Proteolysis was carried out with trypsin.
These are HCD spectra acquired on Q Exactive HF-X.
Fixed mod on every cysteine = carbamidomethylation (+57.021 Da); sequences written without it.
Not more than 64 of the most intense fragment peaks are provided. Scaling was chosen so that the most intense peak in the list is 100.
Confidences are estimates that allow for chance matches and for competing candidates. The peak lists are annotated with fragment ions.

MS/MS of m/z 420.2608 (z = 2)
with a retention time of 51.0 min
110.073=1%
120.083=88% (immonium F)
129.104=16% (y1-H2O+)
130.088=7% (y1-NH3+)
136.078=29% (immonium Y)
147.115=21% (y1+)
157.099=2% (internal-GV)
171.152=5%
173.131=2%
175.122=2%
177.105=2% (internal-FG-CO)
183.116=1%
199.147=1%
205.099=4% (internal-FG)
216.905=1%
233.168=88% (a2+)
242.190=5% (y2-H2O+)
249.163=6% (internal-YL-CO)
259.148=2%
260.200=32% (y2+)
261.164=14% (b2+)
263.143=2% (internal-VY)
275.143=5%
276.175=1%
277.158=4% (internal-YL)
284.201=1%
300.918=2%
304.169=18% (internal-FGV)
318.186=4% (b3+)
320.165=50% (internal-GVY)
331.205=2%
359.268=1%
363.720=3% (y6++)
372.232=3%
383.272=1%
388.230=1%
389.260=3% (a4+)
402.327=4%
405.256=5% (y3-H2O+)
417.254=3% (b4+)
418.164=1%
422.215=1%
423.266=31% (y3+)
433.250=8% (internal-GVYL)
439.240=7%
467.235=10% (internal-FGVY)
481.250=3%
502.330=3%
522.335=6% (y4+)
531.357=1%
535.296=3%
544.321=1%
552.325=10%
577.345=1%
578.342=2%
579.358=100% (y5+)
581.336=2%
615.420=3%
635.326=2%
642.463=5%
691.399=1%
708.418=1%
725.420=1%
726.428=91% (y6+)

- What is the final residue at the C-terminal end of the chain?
  K (lysine).

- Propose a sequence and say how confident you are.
  IFGVYLK (0.99)

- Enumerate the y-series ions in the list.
  y1, y2, y3, y4, y5 and y6.

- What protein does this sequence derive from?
  ABC transporter permease (RAK27_07315, A0AAW9JY86, Carnobacterium maltaromaticum), residues 156 to 162.

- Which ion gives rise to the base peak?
  At m/z 579.358 the ion is y5+, which denotes the last 5 residues (GVYLK), charge 1+.